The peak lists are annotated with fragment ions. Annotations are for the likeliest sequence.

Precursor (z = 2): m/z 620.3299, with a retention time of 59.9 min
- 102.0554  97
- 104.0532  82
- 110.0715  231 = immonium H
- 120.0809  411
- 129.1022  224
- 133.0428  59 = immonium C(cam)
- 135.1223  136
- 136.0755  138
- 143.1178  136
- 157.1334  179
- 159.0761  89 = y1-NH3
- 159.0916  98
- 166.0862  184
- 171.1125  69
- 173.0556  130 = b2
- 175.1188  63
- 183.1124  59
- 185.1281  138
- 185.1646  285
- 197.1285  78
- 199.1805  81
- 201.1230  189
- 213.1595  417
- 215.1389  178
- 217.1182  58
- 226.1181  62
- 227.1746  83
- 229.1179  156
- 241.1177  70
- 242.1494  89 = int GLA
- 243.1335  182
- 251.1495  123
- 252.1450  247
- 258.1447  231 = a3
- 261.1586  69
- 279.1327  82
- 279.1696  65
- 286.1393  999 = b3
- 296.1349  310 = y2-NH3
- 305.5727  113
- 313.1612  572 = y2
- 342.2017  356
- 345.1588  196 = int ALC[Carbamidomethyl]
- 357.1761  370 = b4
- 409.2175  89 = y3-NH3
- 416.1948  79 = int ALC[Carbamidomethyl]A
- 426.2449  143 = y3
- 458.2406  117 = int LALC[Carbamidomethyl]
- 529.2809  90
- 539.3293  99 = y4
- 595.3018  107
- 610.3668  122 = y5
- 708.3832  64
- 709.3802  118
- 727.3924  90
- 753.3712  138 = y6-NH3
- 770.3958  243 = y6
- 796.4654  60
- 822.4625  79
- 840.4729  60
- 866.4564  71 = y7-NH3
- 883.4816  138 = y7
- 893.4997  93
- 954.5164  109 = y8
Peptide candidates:
1. DGLALC[Carbamidomethyl]ALIHR[Deamidated] - fairly high, 90%
Modified residues: carbamidomethylation on C6 and citrullination on R11
Formula: C53H90N16O16S
Calculated mass: 1238.6441 Da
Mass error: +0.9 ppm
Explained intensity: 45%
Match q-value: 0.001
Protein match: Alpha-actinin-3 (Actn3, O88990)
Location: 188-198
Protein's organism: Mus musculus
Order taken from the database: D1-G2, H10-R11

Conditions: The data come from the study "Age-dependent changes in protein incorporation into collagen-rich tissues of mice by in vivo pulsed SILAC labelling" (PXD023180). The specimen is from Mus musculus. Sample details: treatment: pulsed SILAC heavy lysine diet. The digest was prepared with trypsin. Ions fragmented via HCD.